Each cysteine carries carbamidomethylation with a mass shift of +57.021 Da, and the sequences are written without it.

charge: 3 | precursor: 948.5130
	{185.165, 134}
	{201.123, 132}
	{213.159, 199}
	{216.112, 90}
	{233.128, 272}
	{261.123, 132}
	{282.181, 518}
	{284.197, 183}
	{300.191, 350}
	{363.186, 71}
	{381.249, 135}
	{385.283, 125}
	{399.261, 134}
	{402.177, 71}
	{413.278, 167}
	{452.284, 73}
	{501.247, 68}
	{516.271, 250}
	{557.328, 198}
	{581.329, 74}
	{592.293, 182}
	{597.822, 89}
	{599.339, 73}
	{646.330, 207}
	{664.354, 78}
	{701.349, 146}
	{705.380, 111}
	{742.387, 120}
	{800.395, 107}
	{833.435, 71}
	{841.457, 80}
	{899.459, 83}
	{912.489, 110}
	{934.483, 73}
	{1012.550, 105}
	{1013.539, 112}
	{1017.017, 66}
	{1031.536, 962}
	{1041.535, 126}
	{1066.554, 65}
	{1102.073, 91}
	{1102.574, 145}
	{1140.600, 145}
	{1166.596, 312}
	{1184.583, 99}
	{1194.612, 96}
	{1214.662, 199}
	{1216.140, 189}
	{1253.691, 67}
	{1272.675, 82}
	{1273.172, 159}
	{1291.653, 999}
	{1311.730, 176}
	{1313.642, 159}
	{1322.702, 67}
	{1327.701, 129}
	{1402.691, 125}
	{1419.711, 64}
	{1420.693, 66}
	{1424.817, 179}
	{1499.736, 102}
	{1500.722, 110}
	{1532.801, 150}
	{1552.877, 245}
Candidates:
  ISVIVEAVYTHVLQPYPTQITQSEK (confident, 99%)
Modifications: none; Calculated mass: 2842.5117 Da; Bonds covered: 17 of 24; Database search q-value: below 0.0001; Protein: Dolichyl-diphosphooligosaccharide--protein glycosyltransferase subunit 1 (RPN1, A0AAA9TFB6); Protein's organism: Bos taurus
What each peak is:
- 363.186: y3
- 592.293: y5
- 705.380: y6
- 833.435: y7
- 934.483: y8
- 1031.536: y9
- 516.271: y9²⁺
- 1194.612: y10
- 1291.653: y11
- 646.330: y11²⁺
- 1419.711: y12
- 1532.801: y13
- 1017.017: y17²⁺
- 1066.554: y18²⁺
- 1102.073: y19²⁺
- 1166.596: y20²⁺
- 1216.140: y21²⁺
- 1272.675: y22²⁺
- 201.123: b2
- 300.191: b3
- 413.278: b4
- 1311.730: b12
- 1424.817: b13
- 1552.877: b14
- 1402.691: y12-NH3
- 701.349: y12-H2O²⁺
- 282.181: b3-H2O
- 597.822: b11-H2O²⁺
- 385.283: a4
- 185.165: internal-VI-CO
- 213.159: internal-VI
- 233.128: internal-PY-CO
- 261.123: internal-PY
- 399.261: internal-SVIV
- 402.177: internal-YTH
- 501.247: internal-VYTH
- 1102.574: y19²⁺+i
- 1273.172: y22²⁺+i

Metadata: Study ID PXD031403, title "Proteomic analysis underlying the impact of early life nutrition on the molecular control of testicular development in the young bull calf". Derived from Bos taurus. The sample: material: testes parenchyma. For digestion, trypsin was used. The instrument in this experiment was Q Exactive; ions were fragmented by HCD.